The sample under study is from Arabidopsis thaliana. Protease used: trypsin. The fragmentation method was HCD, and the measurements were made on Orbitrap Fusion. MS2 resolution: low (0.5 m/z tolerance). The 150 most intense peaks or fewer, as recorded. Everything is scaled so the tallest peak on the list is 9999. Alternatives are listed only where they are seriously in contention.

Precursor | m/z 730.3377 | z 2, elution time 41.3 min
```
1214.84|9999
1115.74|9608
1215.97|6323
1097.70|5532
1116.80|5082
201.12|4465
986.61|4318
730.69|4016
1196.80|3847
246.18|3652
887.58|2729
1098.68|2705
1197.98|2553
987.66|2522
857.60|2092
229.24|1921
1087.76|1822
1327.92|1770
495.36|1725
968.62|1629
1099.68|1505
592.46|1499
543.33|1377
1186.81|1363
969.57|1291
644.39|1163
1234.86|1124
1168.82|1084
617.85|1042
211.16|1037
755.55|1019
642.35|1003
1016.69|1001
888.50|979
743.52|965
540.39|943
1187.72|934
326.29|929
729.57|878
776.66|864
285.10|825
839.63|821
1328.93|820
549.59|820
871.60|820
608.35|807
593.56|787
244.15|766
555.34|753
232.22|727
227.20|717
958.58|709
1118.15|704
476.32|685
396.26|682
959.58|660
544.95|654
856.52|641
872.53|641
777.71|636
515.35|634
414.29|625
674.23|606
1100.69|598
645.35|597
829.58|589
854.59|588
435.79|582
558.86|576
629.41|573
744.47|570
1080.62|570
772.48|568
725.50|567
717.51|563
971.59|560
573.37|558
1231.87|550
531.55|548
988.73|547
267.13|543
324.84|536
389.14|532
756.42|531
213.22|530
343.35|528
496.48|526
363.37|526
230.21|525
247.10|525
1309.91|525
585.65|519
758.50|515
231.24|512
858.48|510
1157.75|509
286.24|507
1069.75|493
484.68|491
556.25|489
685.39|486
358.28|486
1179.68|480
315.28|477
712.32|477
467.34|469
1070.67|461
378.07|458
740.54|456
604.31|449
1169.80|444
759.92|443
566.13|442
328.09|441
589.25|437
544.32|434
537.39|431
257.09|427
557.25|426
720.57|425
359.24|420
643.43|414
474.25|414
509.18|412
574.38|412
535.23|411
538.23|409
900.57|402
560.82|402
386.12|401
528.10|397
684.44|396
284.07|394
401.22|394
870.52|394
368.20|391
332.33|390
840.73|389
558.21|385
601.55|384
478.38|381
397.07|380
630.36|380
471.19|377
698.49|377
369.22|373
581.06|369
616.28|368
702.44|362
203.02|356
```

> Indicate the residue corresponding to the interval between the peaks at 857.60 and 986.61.
Taking the difference yields 129.01, in agreement with glutamate (E), residue mass 129.04.

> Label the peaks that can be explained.
246.18 -> y2 +IN; 740.54 -> y6; 887.58 -> y7 +F; 229.24 -> b2 +EV; 573.37 -> b5 +DQT; 720.57 -> b6 +F; 857.60 -> b7 +H; 986.61 -> b8 +E; 1115.74 -> b9 +E; 1214.84 -> b10 +V; 1327.92 -> b11 +I; 211.16 -> b2-H2O; 326.29 -> b3-H2O; 555.34 -> b5-H2O; 702.44 -> b6-H2O; 839.63 -> b7-H2O; 968.62 -> b8-H2O; 1097.70 -> b9-H2O; 1196.80 -> b10-H2O; 201.12 -> a2; 840.73 -> b7-H2O iso1; 858.48 -> b7 iso1; 888.50 -> y7 iso1; 987.66 -> b8 iso1; 1197.98 -> b10-H2O iso1; 1215.97 -> b10 iso1; 1328.93 -> b11 iso1

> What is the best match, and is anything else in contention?
EVDQTFHEEVIN
Conf.: near certain
Other candidates: none in contention

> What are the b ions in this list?
b2, b5, b6, b7, b8, b9, b10 and b11.

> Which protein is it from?
Putative clathrin assembly protein At5g35200 (At5g35200, Q9LHS0), residues 105 to 116 (not unique: other genes encoding it, 2).

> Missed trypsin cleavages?
Count: 0.

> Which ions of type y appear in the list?
y2, y6 and y7.